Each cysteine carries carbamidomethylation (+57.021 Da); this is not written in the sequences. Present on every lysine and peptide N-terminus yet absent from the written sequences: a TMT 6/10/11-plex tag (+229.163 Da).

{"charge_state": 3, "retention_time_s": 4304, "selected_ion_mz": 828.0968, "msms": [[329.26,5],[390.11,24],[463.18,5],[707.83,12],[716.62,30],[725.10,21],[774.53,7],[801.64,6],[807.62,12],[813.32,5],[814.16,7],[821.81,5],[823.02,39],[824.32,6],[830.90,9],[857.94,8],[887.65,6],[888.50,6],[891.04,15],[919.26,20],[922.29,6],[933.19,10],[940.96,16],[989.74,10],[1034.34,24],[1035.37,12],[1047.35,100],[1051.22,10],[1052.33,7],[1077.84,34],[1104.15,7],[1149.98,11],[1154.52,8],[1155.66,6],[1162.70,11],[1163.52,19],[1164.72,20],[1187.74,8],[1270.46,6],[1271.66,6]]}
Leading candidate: VSYEDVEQLRPYGVLDNTR (0.99)
Molecular formula: C106[13C]4H173N28[15N]O36
Calculated monoisotopic mass: 2481.2703 Da
Cleavages seen: 11 of 18
Taxon: Mus musculus
Peak assignments: 329.26 b1 | 390.11 y3 | 716.62 y12^2 | 725.10 b10^2 | 823.02 b5 | 830.90 y14^2 | 887.65 y15^2 | 919.26 y8-H2O | 922.29 b6 | 933.19 b14^2 | 989.74 b15^2 | 1034.34 y9 | 1035.37 y9 M+1 | 1047.35 b16^2 | 1051.22 b7 | 1052.33 b7 M+1 | 1077.84 y18^2 | 1104.15 b17^2 | 1154.52 b18^2

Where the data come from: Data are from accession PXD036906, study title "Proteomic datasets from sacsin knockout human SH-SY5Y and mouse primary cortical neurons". Material from Mus musculus was analysed. The proteins were cleaved with trypsin. Fragmentation type: CID. Fragment masses are of low resolution, good to about 0.5 m/z.